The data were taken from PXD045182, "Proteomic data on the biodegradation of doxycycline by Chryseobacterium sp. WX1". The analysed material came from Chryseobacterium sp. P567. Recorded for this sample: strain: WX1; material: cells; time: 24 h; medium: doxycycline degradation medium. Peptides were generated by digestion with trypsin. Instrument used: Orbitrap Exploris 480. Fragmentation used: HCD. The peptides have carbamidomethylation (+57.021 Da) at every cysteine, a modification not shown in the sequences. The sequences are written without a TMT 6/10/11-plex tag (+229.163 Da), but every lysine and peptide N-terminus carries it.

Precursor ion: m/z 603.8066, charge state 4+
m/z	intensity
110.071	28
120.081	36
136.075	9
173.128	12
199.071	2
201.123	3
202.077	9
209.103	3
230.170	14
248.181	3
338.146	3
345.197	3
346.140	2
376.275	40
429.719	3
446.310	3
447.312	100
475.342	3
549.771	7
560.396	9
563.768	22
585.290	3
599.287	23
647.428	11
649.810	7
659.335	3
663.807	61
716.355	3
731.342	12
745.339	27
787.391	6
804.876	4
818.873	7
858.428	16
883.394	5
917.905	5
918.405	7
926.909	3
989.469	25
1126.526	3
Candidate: DWQGAAMHAEYFESIAK (very strong)
PTMs: only the fixed ones
Monoisotopic mass: 2411.1986 Da
Precursor error: -0.5 ppm
Bond coverage: 15 of 16
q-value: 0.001
Measured neutral mass: 2411.197 Da
Residues whose order the peaks leave open: W2-Q3
Annotated peaks:
m/z 376.28: y1
m/z 447.31: y2
m/z 560.40: y3
m/z 647.43: y4
m/z 345.20: b1
m/z 659.34: b3
m/z 716.36: b4
m/z 787.39: b5
m/z 858.43: b6
m/z 989.47: b7
m/z 1126.53: b8
m/z 563.77: b8++
m/z 599.29: b9++
m/z 663.81: b10++
m/z 745.34: b11++
m/z 818.87: b12++
m/z 883.39: b13++
m/z 926.91: b14++
m/z 917.91: b14-H2O++
m/z 918.41: b14-NH3++
m/z 173.13: SI-CO internal
m/z 201.12: SI internal
m/z 209.10: HA internal
m/z 338.15: HAE internal
m/z 110.07: immonium H
m/z 120.08: immonium F
m/z 136.08: immonium Y
m/z 230.17: tag ion